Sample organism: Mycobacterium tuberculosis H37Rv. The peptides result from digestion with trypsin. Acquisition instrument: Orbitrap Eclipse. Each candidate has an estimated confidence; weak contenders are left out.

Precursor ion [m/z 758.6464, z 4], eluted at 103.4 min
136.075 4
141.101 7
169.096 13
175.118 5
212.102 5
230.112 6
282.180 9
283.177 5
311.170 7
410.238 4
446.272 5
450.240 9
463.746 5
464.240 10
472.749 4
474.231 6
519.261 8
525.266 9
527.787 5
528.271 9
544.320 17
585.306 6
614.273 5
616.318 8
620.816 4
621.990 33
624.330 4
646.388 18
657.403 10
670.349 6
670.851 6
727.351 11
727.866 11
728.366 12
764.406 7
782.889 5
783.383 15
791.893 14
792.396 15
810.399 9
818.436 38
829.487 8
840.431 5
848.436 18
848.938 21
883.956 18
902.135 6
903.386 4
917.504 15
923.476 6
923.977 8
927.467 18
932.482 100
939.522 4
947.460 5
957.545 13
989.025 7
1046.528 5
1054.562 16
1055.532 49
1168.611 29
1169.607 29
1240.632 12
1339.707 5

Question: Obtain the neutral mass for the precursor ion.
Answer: 3030.556 Da, i.e. (m/z − 1.00728) × 4.

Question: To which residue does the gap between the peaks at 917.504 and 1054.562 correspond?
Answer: The separation is 137.058, consistent with histidine (H) at residue mass 137.059.

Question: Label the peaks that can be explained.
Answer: 175.12 y1; 446.27 y4; 646.39 y6; 818.44 y8; 917.50 y9; 1054.56 y10; 527.79 y10++; 585.31 y11++; 1240.63 y12; 620.82 y12++; 1339.71 y13; 670.35 y13++; 727.87 y14++; 791.89 y15++; 848.44 y16++; 883.96 y17++; 932.48 y18++; 621.99 y18+++; 989.03 y19++; 840.43 y23+++; 230.11 b3; 764.41 b8; 927.47 b9; 464.24 b9++; 1055.53 b10; 528.27 b10++; 1168.61 b11; 782.89 y15-H2O++; 783.38 y15-NH3++; 923.98 y18-NH3++; 212.10 b3-H2O; 311.17 b4-H2O; 519.26 b10-H2O++; 624.33 b12-H2O++; 923.48 b18-NH3++; 141.10 internal PA-CO; 169.10 internal PA; 282.18 internal LPA; 410.24 internal QLPA; 525.27 internal PAIQD; 136.08 Y immonium; 670.85 y13++ isotope; 728.37 y14++ isotope; 792.40 y15++ isotope; 848.94 y16++ isotope; 1169.61 b11 isotope

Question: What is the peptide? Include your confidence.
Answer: GATVLAHNYQLPAIQDVADHVGDSLALSR
Probability correct: 0.99
Other candidates: none found

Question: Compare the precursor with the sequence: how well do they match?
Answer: theoretical_mz=758.6454; error=+1.4 ppm.

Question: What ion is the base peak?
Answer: The ion observed at m/z 932.482 is y18++. It represents the last 18 residues (PAIQDVADHVGDSLALSR), charge 2+.

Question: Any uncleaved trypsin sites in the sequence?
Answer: Zero missed sites.